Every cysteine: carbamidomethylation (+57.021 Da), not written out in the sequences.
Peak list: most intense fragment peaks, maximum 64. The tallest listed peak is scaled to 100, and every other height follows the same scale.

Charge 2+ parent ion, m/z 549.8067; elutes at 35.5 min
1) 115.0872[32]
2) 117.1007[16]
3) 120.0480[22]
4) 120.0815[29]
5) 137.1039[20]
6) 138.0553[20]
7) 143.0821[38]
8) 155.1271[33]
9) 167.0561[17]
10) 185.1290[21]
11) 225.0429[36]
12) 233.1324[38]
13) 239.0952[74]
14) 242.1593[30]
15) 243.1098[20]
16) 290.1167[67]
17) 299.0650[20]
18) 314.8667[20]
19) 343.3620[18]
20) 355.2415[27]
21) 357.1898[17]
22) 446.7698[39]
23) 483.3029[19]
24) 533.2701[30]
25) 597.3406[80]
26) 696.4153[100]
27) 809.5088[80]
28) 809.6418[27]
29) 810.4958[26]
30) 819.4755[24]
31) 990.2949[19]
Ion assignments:
| m/z | ion |
|---|---|
| 155.1271 | y(1) +K[+8.0142] |
| 242.1593 | y(2) +S |
| 355.2415 | y(3) +L |
| 483.3029 | y(4) +Q |
| 597.3406 | y(5) +N |
| 696.4153 | y(6) +V |
| 809.5088 | y(7) +I |
| 143.0821 | b(2) +AA |
| 290.1167 | b(3) +M[+15.9949] |
| 115.0872 | a(2) |
| 243.1098 | int(NQ) |
Match: AAM[+15.9949]IVNQLSK[+8.0142], probability 99%
Theoretical neutral mass: 1097.5994 Da
Precursor error: -0.5 ppm
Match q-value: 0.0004
Taxon: Homo sapiens

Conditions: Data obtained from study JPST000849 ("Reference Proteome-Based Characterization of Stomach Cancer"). organism=Homo sapiens. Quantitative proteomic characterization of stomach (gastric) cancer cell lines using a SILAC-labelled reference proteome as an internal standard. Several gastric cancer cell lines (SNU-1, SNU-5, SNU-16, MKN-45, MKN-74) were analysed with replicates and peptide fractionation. Conditions of this sample: strain: MKN-45; material: cells; health: stomach cancer; fraction: fraction 7. Digested with trypsin. The spectra come from Q Exactive, and fragmentation was by HCD.